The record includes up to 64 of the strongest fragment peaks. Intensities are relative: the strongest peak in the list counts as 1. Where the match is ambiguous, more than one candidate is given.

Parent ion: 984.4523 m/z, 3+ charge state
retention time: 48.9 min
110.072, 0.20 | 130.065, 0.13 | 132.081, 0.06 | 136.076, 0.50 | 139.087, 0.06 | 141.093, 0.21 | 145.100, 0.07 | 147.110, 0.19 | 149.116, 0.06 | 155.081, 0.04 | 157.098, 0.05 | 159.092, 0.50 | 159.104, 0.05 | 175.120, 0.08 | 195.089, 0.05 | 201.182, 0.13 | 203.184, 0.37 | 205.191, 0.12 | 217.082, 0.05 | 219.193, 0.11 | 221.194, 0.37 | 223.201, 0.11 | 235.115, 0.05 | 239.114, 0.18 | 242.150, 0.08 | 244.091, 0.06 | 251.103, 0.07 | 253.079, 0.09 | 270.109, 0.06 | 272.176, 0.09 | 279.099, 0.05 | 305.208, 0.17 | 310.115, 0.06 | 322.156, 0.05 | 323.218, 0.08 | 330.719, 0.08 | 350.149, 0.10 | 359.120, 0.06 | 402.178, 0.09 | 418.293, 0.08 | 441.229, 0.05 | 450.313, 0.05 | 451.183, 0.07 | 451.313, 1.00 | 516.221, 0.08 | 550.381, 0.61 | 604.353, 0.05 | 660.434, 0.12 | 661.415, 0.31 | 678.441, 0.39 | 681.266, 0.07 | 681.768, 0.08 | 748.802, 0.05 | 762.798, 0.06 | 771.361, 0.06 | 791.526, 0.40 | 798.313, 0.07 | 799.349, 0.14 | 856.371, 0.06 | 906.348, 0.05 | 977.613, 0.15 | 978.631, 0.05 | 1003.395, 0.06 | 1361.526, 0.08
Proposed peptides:
- THYGGPWGM(+15.99)NEDYATDYWLQVK(+304.21) (confidence 99%)
Error: -6.4 ppm
Bond coverage: 15 of 21
Protein: lysozyme (C7M84_005192, Q20AT0)
Organism: Penaeus vannamei
Measured neutral mass: 2950.335 Da
Labelled peaks:
110.072	immonium H
136.076	immonium Y
155.081	int. GP
159.092	immonium W
217.082	int. TD
239.114	b2+
242.150	int. LQ
244.091	int. NE
251.103	int. DY-CO
279.099	int. DY
322.156	int. YW-CO
350.149	int. YW
359.120	int. NED
402.178	b3+
451.183	int. DYAT
451.313	y1+
516.221	b5+
550.381	y2+
660.434	y3-H2O+
661.415	y3-NH3+
678.441	y3+
681.266	b12++
681.768	b12++ M+1
762.798	b13++
791.526	y4+
798.313	b14++
799.349	b7+
856.371	b8+
906.348	b16++
977.613	y5+
1003.395	b9+
1361.526	b12+

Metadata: This one is from Penaeus vannamei. Experimental condition: material: hepatopancreas; treatment: white spot syndrome virus infection; time: 12 h post infection. Digestion of the proteins employed trypsin. The experiment used Q Exactive HF as its mass spectrometer.